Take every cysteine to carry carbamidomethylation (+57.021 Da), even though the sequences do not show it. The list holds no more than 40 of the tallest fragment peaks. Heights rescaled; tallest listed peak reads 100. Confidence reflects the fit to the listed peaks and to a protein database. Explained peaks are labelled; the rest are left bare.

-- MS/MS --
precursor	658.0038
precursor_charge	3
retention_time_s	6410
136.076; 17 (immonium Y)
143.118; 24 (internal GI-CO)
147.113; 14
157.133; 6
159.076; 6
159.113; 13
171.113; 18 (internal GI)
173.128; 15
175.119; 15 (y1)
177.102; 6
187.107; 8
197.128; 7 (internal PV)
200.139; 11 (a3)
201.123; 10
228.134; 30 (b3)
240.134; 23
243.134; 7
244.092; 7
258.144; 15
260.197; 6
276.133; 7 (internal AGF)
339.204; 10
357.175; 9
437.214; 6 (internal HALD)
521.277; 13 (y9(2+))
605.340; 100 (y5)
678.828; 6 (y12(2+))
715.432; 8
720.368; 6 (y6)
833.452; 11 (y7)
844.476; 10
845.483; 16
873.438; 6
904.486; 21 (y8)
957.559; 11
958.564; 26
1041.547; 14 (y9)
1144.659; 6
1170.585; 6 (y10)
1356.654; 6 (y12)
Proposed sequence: GGIAGFIDAEHALDPVYAR (0.99)
Modified residues: none | Formula: C89H134N24O27 | Monoisotopic mass: 1970.9850 Da | Mass error: +2.3 ppm | Matched intensity: 57% | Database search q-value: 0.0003 | Neutral mass: 1970.990 Da | Order not shown by the fragments: G1-I3, A4-I7, D8-A9, P15-A18

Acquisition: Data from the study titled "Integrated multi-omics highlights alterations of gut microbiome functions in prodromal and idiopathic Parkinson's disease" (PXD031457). Experimental condition: organism: human gut metagenome; material: feces. Proteins were digested with trypsin. The mass spectrometer was Q Exactive HF.